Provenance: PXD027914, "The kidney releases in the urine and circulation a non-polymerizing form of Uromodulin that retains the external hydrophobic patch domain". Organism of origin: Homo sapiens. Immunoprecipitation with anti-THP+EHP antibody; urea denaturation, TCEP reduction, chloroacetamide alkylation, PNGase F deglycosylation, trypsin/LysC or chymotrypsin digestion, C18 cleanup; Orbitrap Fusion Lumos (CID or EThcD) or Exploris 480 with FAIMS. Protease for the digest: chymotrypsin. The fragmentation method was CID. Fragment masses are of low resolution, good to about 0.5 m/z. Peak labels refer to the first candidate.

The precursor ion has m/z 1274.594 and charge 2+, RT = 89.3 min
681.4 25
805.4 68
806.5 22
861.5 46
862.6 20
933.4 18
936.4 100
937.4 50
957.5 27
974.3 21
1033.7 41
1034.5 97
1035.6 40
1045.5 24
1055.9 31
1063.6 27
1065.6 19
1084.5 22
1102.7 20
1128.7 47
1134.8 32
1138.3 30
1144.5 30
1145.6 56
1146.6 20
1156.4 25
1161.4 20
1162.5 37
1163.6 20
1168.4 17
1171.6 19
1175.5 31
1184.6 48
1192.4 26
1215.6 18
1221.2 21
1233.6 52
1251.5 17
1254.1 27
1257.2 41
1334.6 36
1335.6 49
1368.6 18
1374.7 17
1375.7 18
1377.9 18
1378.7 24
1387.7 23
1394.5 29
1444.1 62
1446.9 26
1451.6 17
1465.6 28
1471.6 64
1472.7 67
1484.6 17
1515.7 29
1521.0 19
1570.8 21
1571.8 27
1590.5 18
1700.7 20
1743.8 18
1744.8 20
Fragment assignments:
- 805.4: y(6)
- 806.5: y(6) iso1
- 933.4: y(7)
- 957.5: y(16)++
- 1034.5: y(8)
- 1035.6: y(8) iso1
- 1063.6: b(18)++
- 1144.5: y(9)-H2O
- 1162.5: y(9)
- 1163.6: y(9) iso1
- 1233.6: y(10)
- 1334.6: y(11)
- 1368.6: b(12)-H2O
- 1471.6: y(12)
- 1472.7: y(12) iso1
- 1570.8: y(13)
- 1743.8: b(15)
- 1744.8: b(15) iso1
Matches:
#1 SWFVDDVEVHTAQTQPREEQF (confident)
Formula: C113H162N30O38; Backbone bonds with an ion: 10 of 20; Order not fixed by the main ion series: S1-D5, D6-E8, P16-E18, E19-F21